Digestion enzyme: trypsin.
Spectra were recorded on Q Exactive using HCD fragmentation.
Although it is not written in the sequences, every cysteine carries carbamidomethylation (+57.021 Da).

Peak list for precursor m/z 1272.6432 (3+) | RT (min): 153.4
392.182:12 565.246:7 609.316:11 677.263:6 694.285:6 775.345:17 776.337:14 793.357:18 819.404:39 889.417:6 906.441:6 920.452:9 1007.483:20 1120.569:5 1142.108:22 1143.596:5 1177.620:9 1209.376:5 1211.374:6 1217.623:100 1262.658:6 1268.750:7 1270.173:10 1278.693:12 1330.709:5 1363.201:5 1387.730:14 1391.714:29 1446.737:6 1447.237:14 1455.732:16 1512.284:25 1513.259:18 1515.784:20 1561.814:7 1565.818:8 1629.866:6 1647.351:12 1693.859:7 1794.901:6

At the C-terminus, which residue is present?
K, lysine.

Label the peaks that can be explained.
392.182 b3, 609.316 y11^2+, 677.263 b6-NH3, 694.285 b6, 775.345 b7-H2O, 793.357 b7, 819.404 y7, 889.417 b8-NH3, 906.441 b8, 920.452 y8, 1007.483 y9, 1120.569 y10, 1142.108 y22^2+, 1177.620 y23^2+, 1217.623 y11, 1270.173 y25^2+, 1330.709 y12, 1363.201 y27^2+, 1387.730 y13, 1391.714 y28^2+, 1446.737 y29-H2O^2+, 1447.237 y29-NH3^2+, 1455.732 y29^2+, 1512.284 y30^2+, 1515.784 y15, 1561.814 y31^2+, 1647.351 y33^2+

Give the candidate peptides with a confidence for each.
EVYMGNVIQGGEGQAPTRQATLGAGLPISTPCTTVNK (very high)

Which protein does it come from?
Acetyl-CoA acetyltransferase, mitochondrial (Acat1, Q8QZT1), residues 85 to 121.